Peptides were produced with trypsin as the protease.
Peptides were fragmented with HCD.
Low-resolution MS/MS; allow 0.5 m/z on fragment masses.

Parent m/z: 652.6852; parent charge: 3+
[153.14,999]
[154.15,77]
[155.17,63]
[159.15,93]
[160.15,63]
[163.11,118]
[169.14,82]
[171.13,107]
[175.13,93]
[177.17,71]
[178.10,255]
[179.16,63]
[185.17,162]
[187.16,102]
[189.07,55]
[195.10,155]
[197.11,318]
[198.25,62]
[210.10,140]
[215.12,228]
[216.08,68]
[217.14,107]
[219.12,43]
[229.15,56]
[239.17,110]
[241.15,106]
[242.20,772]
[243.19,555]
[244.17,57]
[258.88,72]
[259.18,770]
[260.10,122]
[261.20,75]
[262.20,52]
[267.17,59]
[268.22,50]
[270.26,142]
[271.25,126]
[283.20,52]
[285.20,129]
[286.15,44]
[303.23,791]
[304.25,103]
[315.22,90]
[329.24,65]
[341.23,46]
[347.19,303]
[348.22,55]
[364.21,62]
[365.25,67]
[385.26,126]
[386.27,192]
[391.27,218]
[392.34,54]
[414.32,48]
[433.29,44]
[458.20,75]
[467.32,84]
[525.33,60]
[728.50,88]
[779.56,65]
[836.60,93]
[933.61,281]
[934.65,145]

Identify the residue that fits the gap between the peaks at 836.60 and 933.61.
With a residue mass of 97.05, proline (P) matches the gap of 97.01.

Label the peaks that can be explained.
433.29 [y4+], 217.14 [y4++], 303.23 [y6++ +AT], 779.56 [y8+ +SS], 836.60 [y9+ +G], 933.61 [y10+ +P], 467.32 [y10++], 187.16 [b2+ +SV], 315.22 [b3+ +Q], 414.32 [b4+ +V], 728.50 [b7+ +TNV], 169.14 [b2-H2O+], 159.15 [a2+], 386.27 [a4+], 934.65 [y10+ isotope]

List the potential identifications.
SVQVTNVPVVPGSSATATNK [0.99]

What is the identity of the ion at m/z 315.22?
The signal at m/z 315.22 corresponds to b3+, namely the first 3 residues (SVQ), charge 1+.

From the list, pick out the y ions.
y4, y6, y8, y9 and y10.

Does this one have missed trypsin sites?
No site was missed.